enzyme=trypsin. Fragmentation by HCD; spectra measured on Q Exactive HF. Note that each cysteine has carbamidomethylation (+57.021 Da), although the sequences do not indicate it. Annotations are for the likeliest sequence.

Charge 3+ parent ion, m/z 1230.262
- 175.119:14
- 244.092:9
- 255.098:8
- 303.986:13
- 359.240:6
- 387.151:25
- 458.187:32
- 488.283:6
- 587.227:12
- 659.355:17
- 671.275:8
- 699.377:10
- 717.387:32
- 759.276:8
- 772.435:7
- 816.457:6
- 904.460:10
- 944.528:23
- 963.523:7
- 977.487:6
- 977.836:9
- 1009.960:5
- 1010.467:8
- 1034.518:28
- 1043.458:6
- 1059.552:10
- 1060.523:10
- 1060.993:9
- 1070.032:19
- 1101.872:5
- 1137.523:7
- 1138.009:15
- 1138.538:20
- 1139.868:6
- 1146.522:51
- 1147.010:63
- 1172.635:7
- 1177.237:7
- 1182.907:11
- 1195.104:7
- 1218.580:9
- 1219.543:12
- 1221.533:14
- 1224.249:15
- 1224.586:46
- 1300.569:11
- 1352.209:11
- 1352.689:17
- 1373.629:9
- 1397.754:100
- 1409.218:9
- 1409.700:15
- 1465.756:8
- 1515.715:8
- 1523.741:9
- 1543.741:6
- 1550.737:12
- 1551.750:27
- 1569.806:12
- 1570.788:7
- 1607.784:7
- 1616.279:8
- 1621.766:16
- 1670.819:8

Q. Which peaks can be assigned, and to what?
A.
- 175.119: y1
- 244.092: int. EN
- 255.098: b2-H2O
- 387.151: b3
- 458.187: b4
- 587.227: b5
- 659.355: y5
- 671.275: int. PYHTGD
- 699.377: y12++
- 759.276: b7
- 772.435: y6
- 904.460: y16++
- 944.528: y8
- 977.487: y17-NH3++
- 1009.960: b18++
- 1010.467: b18++ isotope
- 1034.518: y18++
- 1059.552: y9
- 1070.032: y19++
- 1137.523: b21-H2O++
- 1138.009: b21-NH3++
- 1146.522: b21++
- 1172.635: y10
- 1195.104: y21++
- 1224.249: p-H2O+++
- 1224.586: p-NH3+++
- 1300.569: b12
- 1352.209: y24++
- 1397.754: y12
- 1409.218: y25++
- 1465.756: y26++
- 1515.715: b28++
- 1550.737: b14
- 1551.750: y28++
- 1569.806: y14
- 1607.784: y29-NH3++
- 1616.279: y29++
- 1621.766: b15
- 1670.819: y15

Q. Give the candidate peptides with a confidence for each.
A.
1. (+42.01)-TENAEGDLNSNLLHAPYHTGDPQLDTAIGQWLR, firm

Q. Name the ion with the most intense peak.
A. The ion y12 accounts for m/z 1397.754: the last 12 residues (PQLDTAIGQWLR), charge 1+.

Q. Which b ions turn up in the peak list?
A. b3, b4, b5, b7, b12, b14, b15, b18, b21 and b28.

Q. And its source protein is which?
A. PGM2L1 protein (PGM2L1, A5PKH8), residues 2 to 34.

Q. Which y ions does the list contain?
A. y1, y5, y6, y8, y9, y10, y12, y14, y15, y16, y18, y19, y21, y24, y25, y26, y28 and y29.